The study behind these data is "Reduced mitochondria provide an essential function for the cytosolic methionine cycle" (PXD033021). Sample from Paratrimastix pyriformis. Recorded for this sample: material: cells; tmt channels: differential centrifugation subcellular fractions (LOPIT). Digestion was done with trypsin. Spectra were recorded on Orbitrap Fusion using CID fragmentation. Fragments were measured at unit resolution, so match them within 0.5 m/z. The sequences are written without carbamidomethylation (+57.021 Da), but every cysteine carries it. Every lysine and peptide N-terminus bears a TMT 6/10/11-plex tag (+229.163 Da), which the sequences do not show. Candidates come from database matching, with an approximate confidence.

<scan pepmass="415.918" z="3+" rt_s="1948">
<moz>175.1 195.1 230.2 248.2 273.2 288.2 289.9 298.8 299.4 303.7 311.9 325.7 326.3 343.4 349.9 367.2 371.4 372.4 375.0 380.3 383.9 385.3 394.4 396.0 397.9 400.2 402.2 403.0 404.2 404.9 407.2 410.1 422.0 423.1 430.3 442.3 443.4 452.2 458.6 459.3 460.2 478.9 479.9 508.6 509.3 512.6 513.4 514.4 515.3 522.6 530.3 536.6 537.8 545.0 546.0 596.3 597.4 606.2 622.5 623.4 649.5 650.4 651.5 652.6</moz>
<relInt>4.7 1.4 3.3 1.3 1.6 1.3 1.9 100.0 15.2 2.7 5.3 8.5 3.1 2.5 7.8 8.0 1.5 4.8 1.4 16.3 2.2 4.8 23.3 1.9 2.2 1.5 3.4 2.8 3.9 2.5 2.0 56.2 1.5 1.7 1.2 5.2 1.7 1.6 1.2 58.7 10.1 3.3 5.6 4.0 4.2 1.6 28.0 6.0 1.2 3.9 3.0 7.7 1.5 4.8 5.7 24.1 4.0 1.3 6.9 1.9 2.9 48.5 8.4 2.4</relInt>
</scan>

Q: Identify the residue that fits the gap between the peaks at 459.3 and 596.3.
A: A residue mass of 137.1, that of histidine (H), matches the observed gap of 137.0.

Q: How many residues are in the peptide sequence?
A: A total of 9 residues.

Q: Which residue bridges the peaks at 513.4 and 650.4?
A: The step is 137.0; histidine (H) has residue mass 137.1 and matches it.

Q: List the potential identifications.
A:
#1 IVAHHGNIR (prob. 99%)

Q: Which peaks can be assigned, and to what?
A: y1+ at 175.1; y4++ at 230.2; y5++ at 298.8; b4++ at 325.7; b1+ at 343.4; y6++ at 367.2; b5++ at 394.4; y3+ at 402.2; p-H2O+++ at 410.1; y4+ at 459.3; y4+ isotope at 460.2; b7++ at 479.9; b3+ at 513.4; b3+ isotope at 514.4; y5+ at 596.3; y5+ isotope at 597.4; b4+ at 650.4; b4+ isotope at 651.5

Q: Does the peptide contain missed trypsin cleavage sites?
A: None present.

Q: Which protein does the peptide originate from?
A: SUMO-activating enzyme subunit uba-2 (PAPYR_766, A0ABQ8UUE8), residues 558 to 566.